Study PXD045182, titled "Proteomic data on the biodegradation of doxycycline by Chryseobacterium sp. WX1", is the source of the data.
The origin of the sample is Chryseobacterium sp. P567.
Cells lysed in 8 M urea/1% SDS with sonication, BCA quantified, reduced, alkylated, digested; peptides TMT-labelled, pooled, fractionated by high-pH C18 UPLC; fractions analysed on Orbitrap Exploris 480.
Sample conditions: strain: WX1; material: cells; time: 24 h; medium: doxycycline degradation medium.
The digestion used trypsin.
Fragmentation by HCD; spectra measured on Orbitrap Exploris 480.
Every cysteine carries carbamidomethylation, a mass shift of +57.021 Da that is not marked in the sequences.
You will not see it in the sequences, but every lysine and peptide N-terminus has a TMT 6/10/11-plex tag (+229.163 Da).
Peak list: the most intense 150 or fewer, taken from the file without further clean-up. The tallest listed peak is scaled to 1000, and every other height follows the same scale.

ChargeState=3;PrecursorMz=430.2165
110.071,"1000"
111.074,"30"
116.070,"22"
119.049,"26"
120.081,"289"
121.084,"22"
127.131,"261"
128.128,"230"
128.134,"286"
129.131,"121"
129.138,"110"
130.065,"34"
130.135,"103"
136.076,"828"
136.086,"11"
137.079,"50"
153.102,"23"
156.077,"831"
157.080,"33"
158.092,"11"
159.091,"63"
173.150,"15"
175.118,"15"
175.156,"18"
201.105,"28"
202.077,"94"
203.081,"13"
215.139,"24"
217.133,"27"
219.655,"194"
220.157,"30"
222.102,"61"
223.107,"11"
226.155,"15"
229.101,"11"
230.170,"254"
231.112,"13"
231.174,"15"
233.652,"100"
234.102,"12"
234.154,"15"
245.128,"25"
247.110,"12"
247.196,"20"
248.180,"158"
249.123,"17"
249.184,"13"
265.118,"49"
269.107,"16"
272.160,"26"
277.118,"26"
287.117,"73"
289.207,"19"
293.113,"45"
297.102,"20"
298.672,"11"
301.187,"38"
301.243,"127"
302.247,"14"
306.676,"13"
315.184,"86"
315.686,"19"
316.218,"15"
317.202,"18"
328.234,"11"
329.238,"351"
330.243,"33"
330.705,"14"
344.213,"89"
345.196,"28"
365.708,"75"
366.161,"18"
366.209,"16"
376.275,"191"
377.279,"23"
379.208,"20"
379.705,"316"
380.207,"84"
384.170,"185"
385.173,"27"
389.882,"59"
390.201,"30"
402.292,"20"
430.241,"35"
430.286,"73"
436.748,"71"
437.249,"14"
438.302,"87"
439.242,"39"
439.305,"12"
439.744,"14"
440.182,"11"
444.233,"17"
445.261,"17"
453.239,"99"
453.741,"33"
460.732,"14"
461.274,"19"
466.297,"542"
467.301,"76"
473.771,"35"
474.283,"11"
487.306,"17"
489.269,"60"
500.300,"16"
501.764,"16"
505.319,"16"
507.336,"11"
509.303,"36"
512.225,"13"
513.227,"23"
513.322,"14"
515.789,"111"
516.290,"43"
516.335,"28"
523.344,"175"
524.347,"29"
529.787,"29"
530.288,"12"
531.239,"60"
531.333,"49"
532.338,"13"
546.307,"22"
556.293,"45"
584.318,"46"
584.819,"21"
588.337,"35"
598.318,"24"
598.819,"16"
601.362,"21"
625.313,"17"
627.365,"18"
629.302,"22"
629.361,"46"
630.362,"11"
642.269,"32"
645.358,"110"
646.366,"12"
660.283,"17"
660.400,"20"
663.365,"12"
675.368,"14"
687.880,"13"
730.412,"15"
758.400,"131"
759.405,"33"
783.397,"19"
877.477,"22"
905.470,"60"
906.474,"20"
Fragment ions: [(156.077, "y1"), (287.117, "y2"), (384.170, "y3"), (531.239, "y4"), (660.283, "y5"), (329.238, "b1"), (466.297, "b2"), (233.652, "b2^2+"), (629.361, "b3"), (315.184, "b3^2+"), (758.400, "b4"), (379.705, "b4^2+"), (905.470, "b5"), (453.239, "b5^2+"), (501.764, "b6^2+"), (269.107, "y2-H2O"), (366.161, "y3-H2O"), (513.227, "y4-H2O"), (642.269, "y5-H2O"), (444.233, "b5-H2O^2+"), (301.243, "a1"), (438.302, "a2"), (601.362, "a3"), (730.412, "a4"), (877.477, "a5"), (201.105, "internal PM-CO"), (217.133, "internal FP-CO"), (229.101, "internal PM"), (245.128, "internal FP"), (249.123, "internal EF-CO"), (265.118, "internal YE-CO"), (277.118, "internal EF"), (293.113, "internal YE"), (440.182, "internal YEF"), (110.071, "H immonium"), (120.081, "F immonium"), (136.076, "Y immonium"), (230.170, "intact tag"), (127.131, "tag reporter"), (128.128, "tag reporter"), (128.134, "tag reporter"), (129.131, "tag reporter"), (129.138, "tag reporter"), (130.135, "tag reporter"), (111.074, "H immonium M+1"), (121.084, "F immonium M+1"), (137.079, "Y immonium M+1"), (157.080, "y1 M+1"), (231.174, "intact tag M+1"), (234.154, "b2^2+ M+1"), (302.247, "a1 M+1"), (315.686, "b3^2+ M+1"), (330.243, "b1 M+1"), (380.207, "b4^2+ M+1"), (385.173, "y3 M+1"), (439.305, "a2 M+1"), (453.741, "b5^2+ M+1"), (467.301, "b2 M+1"), (630.362, "b3 M+1"), (759.405, "b4 M+1"), (906.474, "b5 M+1")]
Best hit: VHYEFPMH
Probability: 0.99
Runners-up: none found
Modifications: only the fixed ones; Matched intensity: 71%; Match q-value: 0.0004; Measured neutral mass: 1287.628 Da